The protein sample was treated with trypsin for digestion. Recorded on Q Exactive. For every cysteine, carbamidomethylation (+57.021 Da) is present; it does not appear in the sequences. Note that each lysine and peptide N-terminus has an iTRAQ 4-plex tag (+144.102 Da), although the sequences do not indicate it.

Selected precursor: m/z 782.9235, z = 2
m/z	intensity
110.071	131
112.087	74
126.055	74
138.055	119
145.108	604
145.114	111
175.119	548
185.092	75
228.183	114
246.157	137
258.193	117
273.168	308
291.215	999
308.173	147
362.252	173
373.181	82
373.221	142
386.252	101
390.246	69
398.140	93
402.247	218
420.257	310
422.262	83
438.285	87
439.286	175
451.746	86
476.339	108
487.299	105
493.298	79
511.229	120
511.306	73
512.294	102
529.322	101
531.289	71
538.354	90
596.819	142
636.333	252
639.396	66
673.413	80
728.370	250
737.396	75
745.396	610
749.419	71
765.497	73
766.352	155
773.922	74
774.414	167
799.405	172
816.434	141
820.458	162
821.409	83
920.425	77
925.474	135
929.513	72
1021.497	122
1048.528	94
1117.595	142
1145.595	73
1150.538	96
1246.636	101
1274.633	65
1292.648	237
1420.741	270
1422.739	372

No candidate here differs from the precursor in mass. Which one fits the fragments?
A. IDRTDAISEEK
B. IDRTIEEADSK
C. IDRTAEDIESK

It is A, IDRTDAISEEK. The counts of b and y ions that match are 14 for A, 6 for B and 6 for C.

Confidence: firm, 99%
Identified fragments: immonium R-NH3 at 112.087, tag ion at 145.108, b1 at 258.193, y1 at 291.215, int. DRT at 373.181, b2 at 373.221, y2-H2O at 402.247, y2 at 420.257, b3-H2O at 511.306, b3-NH3 at 512.294, b3 at 529.322, y3-H2O at 531.289, y9++ at 596.819, y4 at 636.333, b5-NH3 at 728.370, b5 at 745.396, y5 at 749.419, p-H2O++ at 773.922, p-NH3++ at 774.414, b6-NH3 at 799.405, b6 at 816.434, y6 at 820.458, b7 at 929.513, a9 at 1117.595, b9 at 1145.595, a10 at 1246.636, b10 at 1274.633